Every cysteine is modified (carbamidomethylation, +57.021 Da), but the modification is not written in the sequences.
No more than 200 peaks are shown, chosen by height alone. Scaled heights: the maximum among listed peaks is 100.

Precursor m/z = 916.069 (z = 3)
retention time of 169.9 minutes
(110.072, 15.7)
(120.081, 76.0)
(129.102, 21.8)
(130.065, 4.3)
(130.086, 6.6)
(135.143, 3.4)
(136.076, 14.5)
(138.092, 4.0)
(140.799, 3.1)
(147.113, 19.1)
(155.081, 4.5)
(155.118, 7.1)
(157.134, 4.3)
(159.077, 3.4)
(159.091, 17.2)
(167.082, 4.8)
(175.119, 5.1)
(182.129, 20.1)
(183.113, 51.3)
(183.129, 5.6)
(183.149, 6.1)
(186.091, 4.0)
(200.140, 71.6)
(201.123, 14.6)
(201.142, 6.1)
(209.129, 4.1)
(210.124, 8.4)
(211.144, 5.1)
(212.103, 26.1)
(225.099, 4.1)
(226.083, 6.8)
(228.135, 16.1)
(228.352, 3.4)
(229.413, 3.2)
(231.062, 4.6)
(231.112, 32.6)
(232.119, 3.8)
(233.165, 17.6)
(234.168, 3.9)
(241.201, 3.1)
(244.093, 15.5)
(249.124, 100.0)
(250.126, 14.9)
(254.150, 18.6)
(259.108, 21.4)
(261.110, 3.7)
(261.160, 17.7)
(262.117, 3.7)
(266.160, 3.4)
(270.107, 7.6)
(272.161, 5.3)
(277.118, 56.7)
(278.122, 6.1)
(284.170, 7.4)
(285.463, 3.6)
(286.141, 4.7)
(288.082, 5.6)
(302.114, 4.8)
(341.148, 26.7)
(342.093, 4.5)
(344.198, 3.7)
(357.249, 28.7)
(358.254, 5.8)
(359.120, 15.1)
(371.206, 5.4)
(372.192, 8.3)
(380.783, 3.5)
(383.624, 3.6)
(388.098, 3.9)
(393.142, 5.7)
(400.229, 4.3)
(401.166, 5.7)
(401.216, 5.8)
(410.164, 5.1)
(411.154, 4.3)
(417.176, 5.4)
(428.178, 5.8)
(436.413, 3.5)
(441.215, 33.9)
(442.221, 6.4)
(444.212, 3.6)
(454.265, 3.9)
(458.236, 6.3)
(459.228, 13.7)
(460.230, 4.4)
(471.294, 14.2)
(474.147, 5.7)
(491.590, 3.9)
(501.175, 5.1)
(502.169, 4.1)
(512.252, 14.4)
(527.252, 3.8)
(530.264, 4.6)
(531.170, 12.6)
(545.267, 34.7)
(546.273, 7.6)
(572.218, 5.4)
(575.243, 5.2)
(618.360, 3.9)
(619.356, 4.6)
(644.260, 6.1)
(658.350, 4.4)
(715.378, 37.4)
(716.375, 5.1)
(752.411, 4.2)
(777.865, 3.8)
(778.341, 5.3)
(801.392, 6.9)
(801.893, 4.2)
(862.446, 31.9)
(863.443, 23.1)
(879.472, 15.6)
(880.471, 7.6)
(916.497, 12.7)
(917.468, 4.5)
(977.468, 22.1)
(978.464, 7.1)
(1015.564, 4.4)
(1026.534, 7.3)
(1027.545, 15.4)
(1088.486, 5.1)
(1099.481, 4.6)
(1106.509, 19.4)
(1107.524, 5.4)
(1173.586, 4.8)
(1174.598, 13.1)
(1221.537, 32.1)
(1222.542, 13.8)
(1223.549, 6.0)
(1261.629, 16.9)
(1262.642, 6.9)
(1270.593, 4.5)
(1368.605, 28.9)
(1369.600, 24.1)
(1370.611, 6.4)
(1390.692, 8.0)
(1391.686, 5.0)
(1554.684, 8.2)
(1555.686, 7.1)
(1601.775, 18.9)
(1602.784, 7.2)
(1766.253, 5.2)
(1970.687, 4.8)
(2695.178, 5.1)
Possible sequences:
#1 EFLSALGDDQDWFDEDFGLSSSHK as its M+1 isotope 0.90
Mods: none
Elemental formula: C122H169N29O44
Cleavages seen: 14 of 23
From protein: Centrosome-associated protein 350 (CEP350, Q5VT06)
Precursor neutral mass: 2745.185 Da (M+1 peak)
Order not fixed by the main ion series: E1-F2, L3-D11
Peak identities:
110.07: imm(H)
120.08: imm(F)
129.10: y(1)-H2O
130.09: y(1)-NH3
147.11: y(1)
159.08: int SA
159.09: imm(W)
183.11: int LS-H2O
201.12: int LS
225.10: int SH
231.06: int DD
233.17: int FL-CO
234.17: int FL-CO iso1
244.09: int DQ
249.12: a(2)
250.13: a(2) iso1
254.15: int LSA-H2O
259.11: b(2)-H2O
261.16: int FL
266.16: y(2)-H2O
272.16: int LSA
277.12: b(2)
278.12: b(2) iso1
284.17: y(2)
286.14: int LGD
288.08: int GDD
302.11: int DW
359.12: int DDQ
371.21: y(3)
372.19: b(3)-H2O
401.17: int LGDD
458.24: y(4)
459.23: b(4)-H2O
460.23: b(4)-H2O iso1
474.15: int DDQD
527.25: y(5)-H2O
530.26: b(5)-H2O
545.27: y(5)
546.27: y(5) iso1
658.35: y(6)
715.38: y(7)
862.45: y(8)
863.44: y(8) iso1
977.47: y(9)
978.46: y(9) iso1
1106.51: y(10)
1221.54: y(11)
1222.54: y(11) iso1
1223.55: y(11) iso2
1368.61: y(12)
1369.60: y(12) iso1
1370.61: y(12) iso2
1554.68: y(13)
1555.69: y(13) iso1

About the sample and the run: This one is from Homo sapiens. Sample conditions: material: purified centrosomes; extract: centrosome fraction; method: nanoLC-MS/MS, Q Exactive. Protease used: trypsin. Acquired with HCD fragmentation.